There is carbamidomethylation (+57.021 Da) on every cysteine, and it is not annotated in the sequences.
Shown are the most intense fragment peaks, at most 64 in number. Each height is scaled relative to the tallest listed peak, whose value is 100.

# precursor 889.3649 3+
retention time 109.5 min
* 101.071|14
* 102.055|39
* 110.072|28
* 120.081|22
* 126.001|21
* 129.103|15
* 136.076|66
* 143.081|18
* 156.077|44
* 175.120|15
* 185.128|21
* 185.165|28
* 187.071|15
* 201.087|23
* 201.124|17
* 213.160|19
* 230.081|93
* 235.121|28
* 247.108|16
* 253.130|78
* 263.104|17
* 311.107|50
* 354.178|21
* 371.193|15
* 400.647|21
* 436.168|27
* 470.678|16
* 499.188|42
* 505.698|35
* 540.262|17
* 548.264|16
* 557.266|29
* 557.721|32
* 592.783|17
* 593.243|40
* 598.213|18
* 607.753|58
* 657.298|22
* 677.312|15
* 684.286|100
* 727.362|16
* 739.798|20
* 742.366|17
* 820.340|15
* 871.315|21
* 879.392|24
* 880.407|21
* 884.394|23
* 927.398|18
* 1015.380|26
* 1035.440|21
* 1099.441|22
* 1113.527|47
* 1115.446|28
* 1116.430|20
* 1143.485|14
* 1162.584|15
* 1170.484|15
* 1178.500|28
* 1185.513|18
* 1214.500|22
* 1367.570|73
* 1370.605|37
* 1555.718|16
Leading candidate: YM(+15.99)GTESQGSAAAEPEDDSFHWTPH (0.90)
Modified residues: oxidation on M2 | Molecular formula: C114H156N30O43S | Bond coverage: 11 of 23 | Taxon: Homo sapiens | Observed mass: 2665.073 Da | Residues whose order the peaks leave open: Y1-M2, G3-E5, S6-Q7, G8-A11, P14-F19
Fragment assignments: 101.071 imm(Q) | 102.055 imm(E) | 110.072 imm(H) | 120.081 imm(F) | 136.076 imm(Y) | 156.077 y1 | 235.121 y2-H2O | 247.108 b2-CH4SO | 253.130 y2 | 311.107 b2 | 354.178 y3 | 540.262 y4 | 598.213 b5 | 677.312 y5 | 684.286 y11^2+ | 739.798 y12-H2O^2+ | 927.398 y17^2+ | 1035.440 b11-CH4SO | 1099.441 b11 | 1170.484 b12 | 1178.500 y22^2+ | 1367.570 y11

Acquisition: The sample analysed here came from Homo sapiens. Sample conditions: material: breast tumour tissue (FFPE) spiked with super-SILAC mix. Fragmentation: HCD.